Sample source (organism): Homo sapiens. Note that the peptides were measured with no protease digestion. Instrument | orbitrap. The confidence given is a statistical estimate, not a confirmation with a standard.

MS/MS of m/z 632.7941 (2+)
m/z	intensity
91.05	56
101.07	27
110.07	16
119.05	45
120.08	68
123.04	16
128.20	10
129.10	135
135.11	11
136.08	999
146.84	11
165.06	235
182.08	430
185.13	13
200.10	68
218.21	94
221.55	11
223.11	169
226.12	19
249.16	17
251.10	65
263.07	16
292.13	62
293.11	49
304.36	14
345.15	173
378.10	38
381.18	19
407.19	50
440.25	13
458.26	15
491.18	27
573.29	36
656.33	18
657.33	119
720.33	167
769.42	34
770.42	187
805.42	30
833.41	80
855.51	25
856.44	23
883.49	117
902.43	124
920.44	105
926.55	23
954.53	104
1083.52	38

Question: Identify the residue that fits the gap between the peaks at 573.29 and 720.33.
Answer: The gap comes to 147.04. The residue that fits is methionine (M) with oxidation, residue mass 147.04.

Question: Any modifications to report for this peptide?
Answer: Yes, the peptide has oxidation on M6.

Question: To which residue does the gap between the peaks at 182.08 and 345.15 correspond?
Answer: Gap 163.07: tyrosine (Y), residue mass 163.06.

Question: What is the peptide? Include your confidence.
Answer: {"KTLDDM[+15.9949]ISYY": 0.99}

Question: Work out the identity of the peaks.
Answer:
imm. Y 136.08
y1 182.08
y2 345.15
SY-CO internal 223.11
b6 720.33
b8-H2O 902.43
b8 920.44
b7 833.41
SY internal 251.10
DDM[+15.9949] internal 378.10
b5 573.29
b7-CH4SO 769.42
a7 805.42
b8-CH4SO 856.44
b6-CH4SO 656.33
DM[+15.9949] internal 263.07
b4 458.26
b4-H2O 440.25

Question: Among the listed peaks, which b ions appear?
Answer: b4, b5, b6, b7 and b8.

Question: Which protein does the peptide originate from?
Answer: Coiled-coil domain-containing protein 174 (CCDC174, Q6PII3), residues 454 to 463.

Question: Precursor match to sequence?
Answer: Computed m/z 632.7919, giving +3.4 ppm error.